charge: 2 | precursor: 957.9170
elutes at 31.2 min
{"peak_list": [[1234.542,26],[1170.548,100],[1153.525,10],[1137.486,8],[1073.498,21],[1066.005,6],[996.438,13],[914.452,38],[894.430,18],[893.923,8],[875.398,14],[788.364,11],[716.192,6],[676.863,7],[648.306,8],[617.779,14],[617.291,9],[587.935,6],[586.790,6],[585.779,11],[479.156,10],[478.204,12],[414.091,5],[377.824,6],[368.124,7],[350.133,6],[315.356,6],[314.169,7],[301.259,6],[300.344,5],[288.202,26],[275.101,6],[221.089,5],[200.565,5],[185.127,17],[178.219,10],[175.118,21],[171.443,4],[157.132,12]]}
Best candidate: ALEYGM[Oxidation]PPTSGM[Oxidation]GIGMDR, 90%
Chemical formula: C79H127N21O28S3 | Theoretical neutral mass: 1913.8322 Da | Bonds covered: 8 of 17 | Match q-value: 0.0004 | Protein: Lysine--tRNA ligase (lysS, A5FIL3) | Protein positions: 457-474 | Organism: Flavobacterium johnsoniae
Annotated peaks:
| m/z | ion |
|---|---|
| 157.132 | a2 |
| 175.118 | y1 |
| 185.127 | b2 |
| 314.169 | b3 |
| 350.133 | internal EYG |
| 368.124 | internal YGM[Oxidation] |
| 478.204 | y4 |
| 585.779 | y12-CH4SO++ |
| 617.291 | b6-CH4SO |
| 617.779 | y12++ |
| 648.306 | y6 |
| 788.364 | y8-CH4SO |
| 875.398 | b8 |
| 1073.498 | y11-CH4SO |
| 1137.486 | y11 |
| 1170.548 | y12-CH4SO |
| 1234.542 | y12 |

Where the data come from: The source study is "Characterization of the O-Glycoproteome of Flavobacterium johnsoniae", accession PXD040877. Sample source (organism): Flavobacterium johnsoniae UW101. The sample: strain: UW101; material: soluble fraction; extract: SDS-PAGE gel bands, trypsin digest. enzyme=trypsin. Measured on Orbitrap Fusion Lumos.